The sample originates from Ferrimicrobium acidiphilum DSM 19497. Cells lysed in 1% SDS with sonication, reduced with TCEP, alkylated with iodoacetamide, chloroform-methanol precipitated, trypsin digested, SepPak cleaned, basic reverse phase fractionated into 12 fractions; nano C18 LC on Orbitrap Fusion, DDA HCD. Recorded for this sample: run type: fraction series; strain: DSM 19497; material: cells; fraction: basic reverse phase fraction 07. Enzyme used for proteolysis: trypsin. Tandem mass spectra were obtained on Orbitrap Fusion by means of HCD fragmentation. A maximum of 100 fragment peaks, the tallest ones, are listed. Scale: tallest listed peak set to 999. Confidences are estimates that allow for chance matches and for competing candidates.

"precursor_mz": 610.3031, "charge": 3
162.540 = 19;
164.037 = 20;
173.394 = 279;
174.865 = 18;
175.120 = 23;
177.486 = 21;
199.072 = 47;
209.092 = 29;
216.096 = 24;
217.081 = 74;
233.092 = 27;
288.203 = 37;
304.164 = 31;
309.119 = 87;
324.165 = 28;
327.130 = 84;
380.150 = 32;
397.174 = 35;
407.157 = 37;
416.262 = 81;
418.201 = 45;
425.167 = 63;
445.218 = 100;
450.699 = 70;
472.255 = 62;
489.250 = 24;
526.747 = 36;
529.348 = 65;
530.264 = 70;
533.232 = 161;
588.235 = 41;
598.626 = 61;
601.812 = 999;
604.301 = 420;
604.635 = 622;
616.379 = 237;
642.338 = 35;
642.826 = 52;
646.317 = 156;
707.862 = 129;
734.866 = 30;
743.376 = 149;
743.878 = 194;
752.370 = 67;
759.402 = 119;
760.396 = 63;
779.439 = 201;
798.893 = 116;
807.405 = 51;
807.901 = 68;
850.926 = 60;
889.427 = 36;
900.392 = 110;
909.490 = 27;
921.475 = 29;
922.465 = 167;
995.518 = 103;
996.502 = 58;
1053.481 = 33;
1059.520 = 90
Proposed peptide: QSQANQLHYLIN(deam)NER (prob. 0.95)
Mods: deamidation on N12
Formula: C77H121N25O27
Precursor mass error: +0.6 ppm
Bond coverage: 12 of 14
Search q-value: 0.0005
Order not fixed by the main ion series: N5-L7
Matched peaks:
175.12 → y1
199.07 → b2-NH3
216.10 → b2
304.16 → y2
327.13 → b3-NH3
418.20 → y3
445.22 → b8-H2O++
526.75 → b9-H2O++
530.26 → y8++
533.23 → y4
604.30 → parent-H2O+++
604.64 → parent-NH3+++
646.32 → y5
707.86 → y11++
734.87 → y12-NH3++
743.38 → y12++
743.88 → y12++ isotope
752.37 → b7-H2O
759.40 → y6
798.89 → y13-NH3++
807.41 → y13++
807.90 → y13++ isotope
850.93 → y14++
889.43 → b8-H2O
922.47 → y7
1053.48 → b9-NH3
1059.52 → y8